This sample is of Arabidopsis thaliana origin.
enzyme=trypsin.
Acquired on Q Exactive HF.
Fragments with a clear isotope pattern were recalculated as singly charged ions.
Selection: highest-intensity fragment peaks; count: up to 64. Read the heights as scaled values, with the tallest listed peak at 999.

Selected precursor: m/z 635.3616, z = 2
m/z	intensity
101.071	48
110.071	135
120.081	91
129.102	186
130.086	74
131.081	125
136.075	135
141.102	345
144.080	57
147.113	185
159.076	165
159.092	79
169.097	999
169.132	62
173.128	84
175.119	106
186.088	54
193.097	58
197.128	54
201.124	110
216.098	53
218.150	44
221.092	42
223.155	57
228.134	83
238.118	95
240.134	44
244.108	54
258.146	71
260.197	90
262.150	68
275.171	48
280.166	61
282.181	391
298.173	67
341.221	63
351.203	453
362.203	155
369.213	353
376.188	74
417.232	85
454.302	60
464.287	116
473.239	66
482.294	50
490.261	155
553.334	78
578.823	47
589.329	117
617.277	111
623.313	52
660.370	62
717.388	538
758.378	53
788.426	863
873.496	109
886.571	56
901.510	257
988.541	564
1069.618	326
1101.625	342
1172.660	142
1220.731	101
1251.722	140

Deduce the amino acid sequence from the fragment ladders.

In neutral form, the 2+ precursor at m/z 635.3616 has a mass of 1268.709 Da.

y series, reading in from the C-terminus, initial value water plus a proton (19.018):
y1 147.113: +128.095 = K
y2 275.171: +128.058 = Q
y3 362.203: +87.032 = S
y4 490.261: +128.058 = Q
y5 589.329: +99.068 = V
y6 660.370: +71.041 = A
y7 717.388: +57.018 = G
y8 788.426: +71.038 = A
y9 901.510: +113.084 = L/I
y10 988.541: +87.031 = S
y11 1101.625: +113.084 = L/I
y12 1172.660: +71.035 = A
Delta (MH+ - last y): 97.06 = P

From a start of one proton (1.007), the b ions read from the N-terminal end:
b2 169.097: +168.090 = perhaps A + P (order unknown)
b3 282.181: +113.084 = L/I
b4 369.213: +87.032 = S
b5 482.294: +113.081 = L/I
b6 553.334: +71.040 = A

The peptide comes out as PALSIAGAVQSQK, calculated mass 1268.709 Da. The masses do not tell L from I, so that choice is not read from the ladders.

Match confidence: 99%
Annotated peaks:
m/z 169.097: b2
m/z 788.426: y8
m/z 988.541: y10
m/z 717.388: y7
m/z 351.203: b4-H2O
m/z 282.181: b3
m/z 369.213: b4
m/z 141.102: a2
m/z 1101.625: y11
m/z 901.510: y9
m/z 129.102: y1-H2O
m/z 147.113: y1
m/z 490.261: y4
m/z 362.203: y3
m/z 1172.660: y12
m/z 589.329: y5
m/z 464.287: b5-H2O
m/z 201.124: int LS
m/z 173.128: int LS-CO
m/z 228.134: int VQ
m/z 553.334: b6
m/z 130.086: y1-NH3
m/z 258.146: y2-NH3
m/z 473.239: y4-NH3
m/z 341.221: a4
m/z 660.370: y6
m/z 454.302: a5
m/z 216.098: int QS
m/z 482.294: b5
m/z 275.171: y2
m/z 101.071: imm. Q